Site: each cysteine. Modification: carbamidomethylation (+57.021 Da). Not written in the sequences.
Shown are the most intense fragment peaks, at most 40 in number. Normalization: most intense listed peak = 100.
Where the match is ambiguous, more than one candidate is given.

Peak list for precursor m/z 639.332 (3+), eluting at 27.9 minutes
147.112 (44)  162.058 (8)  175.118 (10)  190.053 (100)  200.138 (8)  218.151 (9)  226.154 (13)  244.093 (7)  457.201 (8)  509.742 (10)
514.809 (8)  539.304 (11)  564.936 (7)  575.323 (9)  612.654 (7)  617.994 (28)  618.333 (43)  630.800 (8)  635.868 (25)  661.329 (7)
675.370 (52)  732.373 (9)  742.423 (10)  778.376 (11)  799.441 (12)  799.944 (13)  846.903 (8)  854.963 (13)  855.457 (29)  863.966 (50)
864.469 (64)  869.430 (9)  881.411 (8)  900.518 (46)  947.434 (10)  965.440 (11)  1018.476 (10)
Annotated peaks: y1 +K (147.112), y7 (675.370), y9 +PK (900.518), y10(2+) +K (514.809), y12(2+) +LE (635.868), y14(2+) +NV (742.423), y15(2+) +N (799.441), y16(2+) +E (863.966), b1 +[Acetyl]-M[Oxidation] (190.053), y16-H2O(2+) (854.963), y16-NH3(2+) (855.457), b11-NH3(2+) (661.329), a1 (162.058), parent-CH4SO(3+) (617.994), internal KP (226.154), internal EN (244.093), internal ENNV (457.201), parent-CH4SO(3+) M+1 (618.333), y15(2+) M+1 (799.944), y16(2+) M+1 (864.469)
Candidate: [Acetyl]-M[Oxidation]ENNVLEKPKPSSASVK, probability 99%
Theoretical neutral mass: 1914.9721 Da
Backbone bonds with an ion: 8 of 16
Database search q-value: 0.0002
Source protein: Glycylpeptide N-tetradecanoyltransferase (A0A7M7QFJ6)
Protein's organism: Nasonia vitripennis
Observed mass: 1914.974 Da
Order not shown by the fragments: N4-V5, L6-E7, P9-K10, P11-V16

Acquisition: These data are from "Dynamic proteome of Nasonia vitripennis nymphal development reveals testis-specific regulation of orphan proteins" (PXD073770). The sample under study is from Nasonia vitripennis. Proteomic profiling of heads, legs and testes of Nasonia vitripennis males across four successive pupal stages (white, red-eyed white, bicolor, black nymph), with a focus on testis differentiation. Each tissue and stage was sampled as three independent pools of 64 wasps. Proteins were proteolysed with trypsin. Acquisition was done on Q Exactive HF.